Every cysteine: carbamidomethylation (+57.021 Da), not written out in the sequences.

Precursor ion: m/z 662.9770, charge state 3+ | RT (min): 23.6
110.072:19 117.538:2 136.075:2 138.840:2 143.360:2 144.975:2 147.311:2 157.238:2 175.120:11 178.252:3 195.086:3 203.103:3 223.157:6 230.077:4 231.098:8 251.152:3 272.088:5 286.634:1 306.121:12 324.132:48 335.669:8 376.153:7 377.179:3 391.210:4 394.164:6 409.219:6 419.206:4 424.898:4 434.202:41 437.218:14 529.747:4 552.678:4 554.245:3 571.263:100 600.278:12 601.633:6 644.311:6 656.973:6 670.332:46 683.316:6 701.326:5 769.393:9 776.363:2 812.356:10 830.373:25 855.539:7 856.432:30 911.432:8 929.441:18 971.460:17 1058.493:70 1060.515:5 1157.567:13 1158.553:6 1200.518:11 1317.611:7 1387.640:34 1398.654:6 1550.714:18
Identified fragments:
mz,ion
175.120,y1
377.179,y3
434.202,y4
571.263,y5
670.332,y6
335.669,y6^2
769.393,y7
856.432,y8
971.460,y9
1058.493,y10
529.747,y10^2
1157.567,y11
1387.640,y13
1550.714,y14
324.132,b3
437.218,b4
600.278,b5
701.326,b6
830.373,b7
929.441,b8
1317.611,b12
306.121,b3-H2O
419.206,b4-H2O
683.316,b6-H2O
812.356,b7-H2O
911.432,b8-H2O
1200.518,b11-H2O
1398.654,b13-H2O
409.219,a4
656.973,precursor-H2O^3
203.103,TE-CO internal
223.157,HI-CO internal
231.098,TE internal
251.152,HI internal
376.153,YTE-H2O internal
394.164,YTE internal
110.072,imm H
136.075,imm Y
Call: EGHIYTEVSDSVVHGSDR (secure)
Chemical formula: C83H127N25O32; Monoisotopic mass: 1985.9079 Da; Precursor error: +0.6 ppm; Bond coverage: 14 of 17; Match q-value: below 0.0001; Observed mass: 1985.909 Da

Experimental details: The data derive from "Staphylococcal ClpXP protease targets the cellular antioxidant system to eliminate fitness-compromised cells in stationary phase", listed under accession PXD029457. Sample from Staphylococcus aureus. The sample was digested using trypsin. Note that the instrument was Orbitrap Fusion Lumos.